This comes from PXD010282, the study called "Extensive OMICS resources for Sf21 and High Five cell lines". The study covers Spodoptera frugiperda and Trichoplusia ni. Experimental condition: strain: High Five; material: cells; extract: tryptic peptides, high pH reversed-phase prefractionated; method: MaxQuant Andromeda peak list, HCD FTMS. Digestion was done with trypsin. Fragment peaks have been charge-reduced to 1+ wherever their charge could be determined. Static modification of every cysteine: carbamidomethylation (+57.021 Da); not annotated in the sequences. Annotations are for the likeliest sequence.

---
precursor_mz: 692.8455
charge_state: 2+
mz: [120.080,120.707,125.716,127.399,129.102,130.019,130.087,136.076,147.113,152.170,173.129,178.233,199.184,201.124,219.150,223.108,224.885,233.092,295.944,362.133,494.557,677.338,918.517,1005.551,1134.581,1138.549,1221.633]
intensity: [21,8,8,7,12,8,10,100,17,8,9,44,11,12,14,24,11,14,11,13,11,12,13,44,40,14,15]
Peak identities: {"136.076": "immonium Y", "1005.551": "y9", "1134.581": "y10", "223.108": "a2", "147.113": "y1", "1221.633": "y11", "233.092": "b2-H2O", "362.133": "b3-H2O", "918.517": "y8", "129.102": "y1-H2O", "201.124": "internal SL", "130.087": "y1-NH3", "173.129": "internal SL-CO"}
Top candidate: YSESSLEEISLK - highly likely, 90%
Mods: none; Intensity explained: 63%; Observed mass: 1383.676 Da